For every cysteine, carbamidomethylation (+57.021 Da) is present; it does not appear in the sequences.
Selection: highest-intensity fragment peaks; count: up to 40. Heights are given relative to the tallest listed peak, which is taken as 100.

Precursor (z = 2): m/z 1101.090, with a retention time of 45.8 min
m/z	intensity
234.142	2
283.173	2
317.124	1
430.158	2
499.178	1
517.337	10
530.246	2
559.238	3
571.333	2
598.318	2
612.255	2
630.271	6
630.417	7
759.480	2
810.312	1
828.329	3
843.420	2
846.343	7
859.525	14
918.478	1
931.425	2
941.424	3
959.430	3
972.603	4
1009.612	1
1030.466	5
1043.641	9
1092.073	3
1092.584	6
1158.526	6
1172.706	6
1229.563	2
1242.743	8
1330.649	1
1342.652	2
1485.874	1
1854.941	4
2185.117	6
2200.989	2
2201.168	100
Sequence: LSNDEASEIAQAITQIGLISK
Match probability: 99%
Alternatives: none
Chemical formula: C94H161N25O35
Calculated monoisotopic mass: 2200.1587 Da
Bond coverage: 12 of 20
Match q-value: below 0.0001
From protein: 2-oxo-4-hydroxy-4-carboxy-5-ureidoimidazoline decarboxylase (CCNA_02689, A0A0H3CCU1)
Position in protein: 145-165
Species: Caulobacter vibrioides
Identified fragments: y2 (234.142) | internal NDEA (430.158) | y5 (517.337) | b5 (559.238) | b6-H2O (612.255) | b6 (630.271) | y6 (630.417) | b8-H2O (828.329) | b8 (846.343) | y8 (859.525) | b9-H2O (941.424) | b9 (959.430) | y9 (972.603) | b10 (1030.466) | y10 (1043.641) | parent-H2O++ (1092.073) | parent-NH3++ (1092.584) | b11 (1158.526) | b12 (1229.563) | y12 (1242.743) | b13 (1342.652) | b18 (1854.941) | parent (2201.168)

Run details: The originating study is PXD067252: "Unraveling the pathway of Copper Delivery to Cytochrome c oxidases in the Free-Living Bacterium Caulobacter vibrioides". Sample: Caulobacter vibrioides NA1000. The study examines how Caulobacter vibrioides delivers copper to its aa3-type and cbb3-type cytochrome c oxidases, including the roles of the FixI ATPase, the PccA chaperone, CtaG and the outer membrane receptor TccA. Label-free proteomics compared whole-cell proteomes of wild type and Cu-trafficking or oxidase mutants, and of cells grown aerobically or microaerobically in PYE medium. Digestion was done with trypsin. The experiment used timsTOF Pro as its mass spectrometer.